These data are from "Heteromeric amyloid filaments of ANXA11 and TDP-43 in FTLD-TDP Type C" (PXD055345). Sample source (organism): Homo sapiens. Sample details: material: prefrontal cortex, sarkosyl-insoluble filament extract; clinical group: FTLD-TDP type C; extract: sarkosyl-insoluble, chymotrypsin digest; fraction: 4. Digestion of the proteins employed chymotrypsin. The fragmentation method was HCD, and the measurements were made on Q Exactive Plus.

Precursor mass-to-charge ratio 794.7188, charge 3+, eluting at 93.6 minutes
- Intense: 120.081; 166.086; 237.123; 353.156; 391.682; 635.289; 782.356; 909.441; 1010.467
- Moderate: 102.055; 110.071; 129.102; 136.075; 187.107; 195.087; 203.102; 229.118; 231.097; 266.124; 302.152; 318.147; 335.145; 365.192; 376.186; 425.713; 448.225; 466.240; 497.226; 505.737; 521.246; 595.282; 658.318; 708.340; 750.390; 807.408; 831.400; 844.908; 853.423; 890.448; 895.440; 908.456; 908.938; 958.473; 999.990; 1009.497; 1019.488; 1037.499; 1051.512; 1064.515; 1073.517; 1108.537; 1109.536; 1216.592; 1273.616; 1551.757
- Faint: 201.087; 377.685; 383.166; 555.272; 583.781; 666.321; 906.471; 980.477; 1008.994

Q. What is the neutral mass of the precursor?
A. 2381.135 Da, from (m/z − 1.00728) × 3.

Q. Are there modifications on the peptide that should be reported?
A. No, none to report.

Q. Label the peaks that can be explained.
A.
  166.086 y1+ +F
  237.123 y2+ +A
  831.400 y7+
  1216.592 y12+
  1273.616 y13+ +G
  195.087 b2+ +HG
  353.156 b4+ +GT
  521.246 b6+ +PA
  635.289 b7+ +N
  318.147 b7++
  782.356 b8+ +F
  391.682 b8++
  895.440 b9+ +L
  448.225 b9++
  1010.467 b10+ +D
  505.737 b10++
  1109.536 b11+ +V
  555.272 b11++
  583.781 b12++ +G
  1551.757 b17+
  844.908 b18++ +H
  908.938 b19++ +Q
  958.473 b20++ +V
  1008.994 b21++ +T
  1073.517 b22++ +E
  335.145 b4-H2O+
  383.166 b8-NH3++
  497.226 b10-NH3++
  999.990 b21-H2O++
  1064.515 b22-H2O++
  201.087 int(EA)
  203.102 int(TE-CO)
  229.118 int(LD)
  231.097 int(TE)
  266.124 int(HQ)
  365.192 int(VHQ)
  376.186 int(FLD)
  466.240 int(TVHQ)
  658.318 int(PANFLD)
  102.055 Imm-E
  110.071 Imm-H
  120.081 Imm-F
  909.441 b19++ 13C
  1009.497 b21++ 13C

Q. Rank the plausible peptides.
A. HGGTPANFLDVGGGATVHQVTEAF, near certain